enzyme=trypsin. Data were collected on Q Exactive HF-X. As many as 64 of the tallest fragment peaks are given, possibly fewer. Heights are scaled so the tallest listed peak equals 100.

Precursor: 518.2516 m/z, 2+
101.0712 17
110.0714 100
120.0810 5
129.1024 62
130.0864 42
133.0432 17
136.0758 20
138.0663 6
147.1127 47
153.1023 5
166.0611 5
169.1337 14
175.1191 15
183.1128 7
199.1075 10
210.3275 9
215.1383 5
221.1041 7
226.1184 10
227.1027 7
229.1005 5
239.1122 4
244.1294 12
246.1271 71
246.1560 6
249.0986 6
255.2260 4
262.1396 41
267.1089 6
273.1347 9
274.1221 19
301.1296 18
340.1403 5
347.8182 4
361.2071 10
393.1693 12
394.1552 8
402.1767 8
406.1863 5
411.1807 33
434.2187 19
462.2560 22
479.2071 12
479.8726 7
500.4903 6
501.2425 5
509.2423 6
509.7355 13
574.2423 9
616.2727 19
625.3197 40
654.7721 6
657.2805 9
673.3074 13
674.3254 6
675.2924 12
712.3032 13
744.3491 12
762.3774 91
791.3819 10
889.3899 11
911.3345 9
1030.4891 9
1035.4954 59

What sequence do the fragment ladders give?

For the precursor at m/z 518.2516 in charge state 2+, the neutral mass is 1034.489 Da.

Here is the y series, read from the C-terminus and starting from water plus a proton (19.018):
y1 147.1127: +128.0949 = K
y2 262.1396: +115.0269 = D
y3 361.2071: +99.0675 = V
y4 462.2560: +101.0489 = T
y5 625.3197: +163.0637 = Y
y6 762.3774: +137.0577 = H
The whole peptide (MH+) lies 273.12 above the last y ion, matching a gap, perhaps C(+57.02) + L/I, or S + W

b series from the N-terminal end, starting value H+ (1.007):
b2 274.1221: +273.1148 = a gap, perhaps C(+57.02) + L/I, or S + W
b3 411.1807: +137.0586 = H
b4 574.2423: +163.0616 = Y
b5 675.2924: +101.0501 = T
b7 889.3899: +214.0975 = a gap, perhaps D + V
From the end of the b ladder to the whole peptide (MH+, less water): 128.10 = K

Partial sequence: {273.1148}HYTVDK.

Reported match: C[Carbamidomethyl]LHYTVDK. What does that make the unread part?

- C[Carbamidomethyl]L: calculated 273.115, observed 273.1148
Its calculated mass is 1034.486 Da, and the precursor gives 1034.489.

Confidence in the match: very high, 99%
Explained peaks: y1 at 147.1127, y2 at 262.1396, y3 at 361.2071, y4 at 462.2560, y5 at 625.3197, y6 at 762.3774, b2 at 274.1221, b3 at 411.1807, b4 at 574.2423, b5 at 675.2924, b7 at 889.3899, y1-H2O at 129.1024, y1-NH3 at 130.0864, y2-H2O at 244.1294, b3-H2O at 393.1693, b5-H2O at 657.2805, a1 at 133.0432, a2 at 246.1271, precursor-H2O²⁺ at 509.2423, precursor-NH3²⁺ at 509.7355, precursor at 1035.4954, int(HY-CO) at 273.1347, int(HY) at 301.1296, int(HYT) at 402.1767, int(HYTV) at 501.2425, immonium H at 110.0714, immonium Y at 136.0758